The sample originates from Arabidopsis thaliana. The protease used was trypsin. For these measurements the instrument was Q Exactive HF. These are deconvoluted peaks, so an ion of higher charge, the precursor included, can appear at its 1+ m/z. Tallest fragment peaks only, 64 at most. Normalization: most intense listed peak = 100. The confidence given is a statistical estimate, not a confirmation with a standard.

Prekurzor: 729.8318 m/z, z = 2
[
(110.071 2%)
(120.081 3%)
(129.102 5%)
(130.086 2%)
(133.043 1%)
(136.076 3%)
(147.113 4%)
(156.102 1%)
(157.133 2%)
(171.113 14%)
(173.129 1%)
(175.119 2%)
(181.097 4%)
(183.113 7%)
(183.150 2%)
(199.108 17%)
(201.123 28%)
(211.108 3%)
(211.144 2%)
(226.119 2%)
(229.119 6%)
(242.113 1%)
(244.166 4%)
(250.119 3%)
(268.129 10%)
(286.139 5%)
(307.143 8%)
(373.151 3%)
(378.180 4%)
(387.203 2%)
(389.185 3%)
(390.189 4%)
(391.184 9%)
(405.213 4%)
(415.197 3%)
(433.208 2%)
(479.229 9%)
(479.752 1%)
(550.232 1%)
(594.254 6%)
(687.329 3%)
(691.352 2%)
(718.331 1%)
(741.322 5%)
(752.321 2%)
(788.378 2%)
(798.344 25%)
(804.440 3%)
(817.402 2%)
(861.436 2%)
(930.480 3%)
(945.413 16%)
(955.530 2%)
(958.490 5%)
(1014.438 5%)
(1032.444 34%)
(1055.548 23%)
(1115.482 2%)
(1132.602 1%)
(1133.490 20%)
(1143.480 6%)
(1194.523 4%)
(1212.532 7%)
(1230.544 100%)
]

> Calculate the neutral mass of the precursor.
1457.649 Da [(m/z − 1.00728) × 2].

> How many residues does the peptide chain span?
It has 13 residues.

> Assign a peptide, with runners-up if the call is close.
EVPTSFGFDTAC[Carbamidomethyl]K - 0.99

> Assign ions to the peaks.
147.11 y1 | 307.14 y2 | 378.18 y3 | 479.23 y4 | 594.25 y5 | 741.32 y6 | 798.34 y7 | 945.41 y8 | 1032.44 y9 | 1133.49 y10 | 1230.54 y11 | 229.12 b2 | 129.10 y1-H2O | 130.09 y1-NH3 | 1014.44 y9-H2O | 1115.48 y10-H2O | 1212.53 y11-H2O | 211.11 b2-H2O | 201.12 a2 | 171.11 internal PT-CO | 181.10 internal PT-H2O | 199.11 internal PT | 268.13 internal PTS-H2O | 286.14 internal PTS | 433.21 internal PTSF | 120.08 immonium F | 133.04 immonium C(cam)